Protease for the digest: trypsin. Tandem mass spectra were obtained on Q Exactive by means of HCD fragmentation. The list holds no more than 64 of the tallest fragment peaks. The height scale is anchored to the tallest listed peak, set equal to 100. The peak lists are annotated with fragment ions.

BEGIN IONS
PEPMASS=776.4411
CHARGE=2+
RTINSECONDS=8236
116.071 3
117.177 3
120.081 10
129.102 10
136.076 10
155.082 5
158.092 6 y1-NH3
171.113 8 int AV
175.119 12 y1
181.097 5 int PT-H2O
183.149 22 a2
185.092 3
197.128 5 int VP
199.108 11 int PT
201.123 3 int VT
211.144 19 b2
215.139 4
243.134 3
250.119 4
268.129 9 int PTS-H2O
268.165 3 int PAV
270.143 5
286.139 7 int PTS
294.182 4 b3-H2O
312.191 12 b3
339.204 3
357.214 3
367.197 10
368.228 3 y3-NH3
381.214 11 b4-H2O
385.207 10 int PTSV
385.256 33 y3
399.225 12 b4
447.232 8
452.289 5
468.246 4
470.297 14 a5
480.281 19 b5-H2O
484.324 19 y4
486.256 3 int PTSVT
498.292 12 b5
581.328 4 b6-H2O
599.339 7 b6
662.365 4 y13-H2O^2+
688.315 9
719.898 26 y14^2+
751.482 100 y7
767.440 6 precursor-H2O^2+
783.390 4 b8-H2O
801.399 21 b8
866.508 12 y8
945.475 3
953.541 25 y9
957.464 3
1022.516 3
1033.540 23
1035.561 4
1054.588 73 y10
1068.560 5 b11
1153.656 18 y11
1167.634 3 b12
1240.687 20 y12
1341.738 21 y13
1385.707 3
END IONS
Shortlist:
  LPTSVTSDPAVVPLR (99%)
PTMs: none
Chemical formula: C69H118N18O22
Calculated monoisotopic mass: 1550.8668 Da
Neutral mass: 1550.868 Da
Residues whose order the peaks leave open: P9-V11, P13-L14